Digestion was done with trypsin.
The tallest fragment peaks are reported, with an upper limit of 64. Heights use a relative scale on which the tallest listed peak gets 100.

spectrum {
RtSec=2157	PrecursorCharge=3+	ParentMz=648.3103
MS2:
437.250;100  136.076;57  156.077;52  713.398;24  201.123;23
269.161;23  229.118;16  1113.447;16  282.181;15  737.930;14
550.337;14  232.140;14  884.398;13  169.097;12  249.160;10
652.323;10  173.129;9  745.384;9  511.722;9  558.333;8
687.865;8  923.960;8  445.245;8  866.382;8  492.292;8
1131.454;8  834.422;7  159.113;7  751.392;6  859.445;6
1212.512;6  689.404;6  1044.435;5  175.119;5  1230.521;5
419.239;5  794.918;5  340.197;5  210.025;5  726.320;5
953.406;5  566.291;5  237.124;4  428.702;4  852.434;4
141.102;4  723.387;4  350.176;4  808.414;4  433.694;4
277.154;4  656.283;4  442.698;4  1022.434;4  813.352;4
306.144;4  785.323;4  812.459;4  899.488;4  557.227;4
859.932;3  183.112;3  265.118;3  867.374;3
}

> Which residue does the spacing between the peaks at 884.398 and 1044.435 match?
They sit 160.037 apart, and that matches cysteine (C) with carbamidomethylation (residue mass 160.031).

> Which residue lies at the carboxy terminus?
The residue is histidine (H).

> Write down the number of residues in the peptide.
Its length is 17 residues.

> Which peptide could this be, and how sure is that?
VETVHC(+57.02)SAC(+57.02)SVYIPALH (prob. 99%)

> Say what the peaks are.
136.08: immonium Y | 141.10: int PA-CO | 156.08: y1 | 169.10: int PA | 201.12: a2 | 229.12: b2 | 249.16: int YI-CO | 269.16: y2 | 277.15: int YI | 282.18: int IPA | 340.20: y3 | 419.24: y4-H2O | 433.69: b8-H2O²⁺ | 437.25: y4 | 442.70: b8²⁺ | 445.25: int YIPA | 550.34: y5 | 557.23: b10-H2O²⁺ | 566.29: b5 | 713.40: y6 | 726.32: b6 | 812.46: y7 | 813.35: b7 | 866.38: b8-H2O | 884.40: b8 | 899.49: y8 | 1044.44: b9 | 1113.45: b10-H2O | 1131.45: b10 | 1212.51: b11-H2O | 1230.52: b11